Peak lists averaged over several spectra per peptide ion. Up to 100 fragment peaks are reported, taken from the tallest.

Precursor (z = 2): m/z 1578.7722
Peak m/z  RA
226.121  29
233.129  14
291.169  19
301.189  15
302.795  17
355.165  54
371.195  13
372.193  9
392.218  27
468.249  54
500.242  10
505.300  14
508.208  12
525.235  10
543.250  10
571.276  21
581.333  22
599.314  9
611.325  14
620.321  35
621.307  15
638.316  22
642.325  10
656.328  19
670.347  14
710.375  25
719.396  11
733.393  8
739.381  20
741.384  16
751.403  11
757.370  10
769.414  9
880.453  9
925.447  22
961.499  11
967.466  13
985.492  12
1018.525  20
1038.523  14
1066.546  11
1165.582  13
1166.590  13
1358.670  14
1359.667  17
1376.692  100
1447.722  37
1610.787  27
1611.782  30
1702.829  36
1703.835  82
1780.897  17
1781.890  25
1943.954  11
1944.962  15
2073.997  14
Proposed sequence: STPQEIIESVEYGIYAPNFGGGQVDITSGK - 99%
PTMs: none; Matched intensity: 59%; Bonds covered: 16 of 29; Source protein: Metalloprotease TldD (tldD, P0AGG8); Location: 373-402; Taxon: Escherichia coli; Residues whose order the peaks leave open: S1-E5, E8-S9, V10-E11, Y12-I14, P17-N18, G21-Q23, S28-K30
Assigned peaks:
226.12	internal PQ
291.17	y3
355.17	internal PQE
371.20	internal QEI
392.22	y4
468.25	internal PQEI
505.30	y5
525.24	b5-H2O
543.25	b5
581.33	internal PQEII
620.32	y6
638.32	b6-H2O
656.33	b6
710.38	internal PQEIIE
719.40	y7
751.40	b7-H2O
769.41	b7
880.45	b8-H2O
961.50	y10
967.47	b9-H2O
985.49	b9
1018.53	y11
1066.55	b10-H2O
1165.58	y12
1166.59	y12 M+1
1358.67	b12-H2O
1359.67	b12-H2O M+1
1447.72	y15
1610.79	y16
1611.78	y16 M+1
1780.90	b16
1781.89	b16 M+1
1943.95	y19
1944.96	y19 M+1

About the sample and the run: Sample: Escherichia coli. Precursors were fragmented using HCD.